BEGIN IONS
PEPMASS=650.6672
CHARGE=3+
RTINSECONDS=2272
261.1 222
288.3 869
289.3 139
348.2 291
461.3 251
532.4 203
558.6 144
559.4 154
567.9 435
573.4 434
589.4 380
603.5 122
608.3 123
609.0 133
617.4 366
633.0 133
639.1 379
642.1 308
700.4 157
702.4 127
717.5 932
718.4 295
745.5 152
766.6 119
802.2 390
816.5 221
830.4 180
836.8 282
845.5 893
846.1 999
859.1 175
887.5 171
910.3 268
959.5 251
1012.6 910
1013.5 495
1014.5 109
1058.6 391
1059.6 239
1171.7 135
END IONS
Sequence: MESASKSNLDAVQQLNSK (near certain)
PTMs: none | Intensity explained: 47% | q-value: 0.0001 | Stretches of unproven order: S3-A4, S5-D10, S17-K18
Interpreted peaks: 261.1 b2 | 348.2 y3 | 461.3 y4 | 532.4 b10 2+ | 567.9 b11 2+ | 589.4 y5 | 608.3 b12-H2O 2+ | 617.4 b12 2+ | 700.4 y6-NH3 | 717.5 y6 | 718.4 y6 13C | 745.5 b14 2+ | 766.6 y14 2+ | 802.2 y15 2+ or b15 2+ | 816.5 y7 | 845.5 y16 2+ | 859.1 b16 2+ | 887.5 y8 | 910.3 y17 2+

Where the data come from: Conditions of this sample: organism: Azotobacter chroococcum; strain: NCIMB 8003; material: cells. The protease here was trypsin. Instrument: Orbitrap Fusion (fragmentation by CID). Fragment tolerance: 0.5 m/z.